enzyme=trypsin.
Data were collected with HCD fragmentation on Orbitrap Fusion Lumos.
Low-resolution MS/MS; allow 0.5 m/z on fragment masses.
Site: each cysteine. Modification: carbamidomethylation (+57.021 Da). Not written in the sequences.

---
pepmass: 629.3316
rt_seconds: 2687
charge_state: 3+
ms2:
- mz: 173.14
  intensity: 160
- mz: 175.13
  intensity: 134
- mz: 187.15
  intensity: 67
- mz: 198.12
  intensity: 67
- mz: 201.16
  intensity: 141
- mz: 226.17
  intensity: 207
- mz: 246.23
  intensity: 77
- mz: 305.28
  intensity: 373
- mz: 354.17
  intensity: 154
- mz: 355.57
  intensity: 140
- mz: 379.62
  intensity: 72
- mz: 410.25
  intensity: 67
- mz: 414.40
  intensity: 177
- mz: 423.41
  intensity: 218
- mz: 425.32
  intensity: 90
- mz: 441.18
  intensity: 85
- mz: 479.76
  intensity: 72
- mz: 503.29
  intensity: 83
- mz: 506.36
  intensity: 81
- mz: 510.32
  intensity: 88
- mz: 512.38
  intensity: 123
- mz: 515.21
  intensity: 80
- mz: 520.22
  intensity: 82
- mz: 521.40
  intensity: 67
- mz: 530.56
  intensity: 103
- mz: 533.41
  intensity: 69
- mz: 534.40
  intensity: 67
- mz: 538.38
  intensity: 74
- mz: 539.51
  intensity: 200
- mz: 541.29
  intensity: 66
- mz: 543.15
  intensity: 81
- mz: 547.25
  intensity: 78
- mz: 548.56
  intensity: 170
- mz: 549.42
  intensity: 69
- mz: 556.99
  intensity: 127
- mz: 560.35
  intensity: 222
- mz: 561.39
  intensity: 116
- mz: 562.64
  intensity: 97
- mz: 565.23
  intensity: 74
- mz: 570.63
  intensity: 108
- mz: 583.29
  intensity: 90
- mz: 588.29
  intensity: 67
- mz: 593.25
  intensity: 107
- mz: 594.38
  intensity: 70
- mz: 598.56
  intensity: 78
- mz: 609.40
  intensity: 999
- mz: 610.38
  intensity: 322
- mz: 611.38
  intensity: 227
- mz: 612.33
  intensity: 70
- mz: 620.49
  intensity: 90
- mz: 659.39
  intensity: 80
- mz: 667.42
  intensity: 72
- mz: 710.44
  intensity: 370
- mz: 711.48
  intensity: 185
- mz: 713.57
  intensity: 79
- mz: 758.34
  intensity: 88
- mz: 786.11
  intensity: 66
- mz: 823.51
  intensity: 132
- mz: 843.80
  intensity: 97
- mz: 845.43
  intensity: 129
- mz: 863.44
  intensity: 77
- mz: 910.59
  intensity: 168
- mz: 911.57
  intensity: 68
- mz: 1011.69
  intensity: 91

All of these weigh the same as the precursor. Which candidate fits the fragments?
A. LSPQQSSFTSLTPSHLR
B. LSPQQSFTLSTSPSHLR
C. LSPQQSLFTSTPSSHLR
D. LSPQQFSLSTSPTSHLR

Option A. Compare the matched b and y ions: 13 for A, 8 for B, 5 for C and 9 for D.

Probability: 0.99
Peaks accounted for:
173.14: a_2
175.13: y_1
201.16: b_2
305.28: y_5++
425.32: y_3
479.76: b_9-H2O++
506.36: y_9++
512.38: y_4
530.56: y_14+++
609.40: y_5
610.38: y_5 isotope
710.44: y_6
711.48: y_6 isotope
786.11: y_14-H2O++
823.51: y_7
843.80: y_15++
910.59: y_8
911.57: y_8 isotope
1011.69: y_9